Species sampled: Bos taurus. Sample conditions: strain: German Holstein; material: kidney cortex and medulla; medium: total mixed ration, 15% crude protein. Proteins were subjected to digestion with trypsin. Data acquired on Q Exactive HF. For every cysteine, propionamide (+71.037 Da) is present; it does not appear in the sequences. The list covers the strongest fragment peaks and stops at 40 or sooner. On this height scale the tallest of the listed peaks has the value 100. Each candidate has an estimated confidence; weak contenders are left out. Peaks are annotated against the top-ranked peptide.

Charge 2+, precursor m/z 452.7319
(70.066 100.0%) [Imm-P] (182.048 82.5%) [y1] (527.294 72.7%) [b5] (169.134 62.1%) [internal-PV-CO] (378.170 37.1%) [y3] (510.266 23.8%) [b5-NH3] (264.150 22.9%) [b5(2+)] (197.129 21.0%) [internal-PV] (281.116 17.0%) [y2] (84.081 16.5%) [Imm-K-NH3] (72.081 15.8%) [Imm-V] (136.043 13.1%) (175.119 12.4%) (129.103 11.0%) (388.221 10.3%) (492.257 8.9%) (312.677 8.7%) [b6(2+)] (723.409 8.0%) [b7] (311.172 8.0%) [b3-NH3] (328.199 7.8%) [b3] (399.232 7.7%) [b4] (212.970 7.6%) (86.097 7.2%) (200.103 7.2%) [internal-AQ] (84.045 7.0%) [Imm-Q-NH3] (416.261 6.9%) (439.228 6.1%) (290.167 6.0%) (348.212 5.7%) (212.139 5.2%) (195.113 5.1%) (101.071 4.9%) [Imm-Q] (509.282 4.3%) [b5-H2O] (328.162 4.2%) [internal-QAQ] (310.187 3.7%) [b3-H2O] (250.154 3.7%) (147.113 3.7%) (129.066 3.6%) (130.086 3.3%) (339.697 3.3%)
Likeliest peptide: KAQAQPVM[Dioxidation]
Probability: 0.90
Elemental formula: C37H65N11O13S | Precursor error: +0.9 ppm | Explained intensity: 82% | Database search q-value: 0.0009 | Species: Bos taurus | Residues whose order the peaks leave open: K1-Q3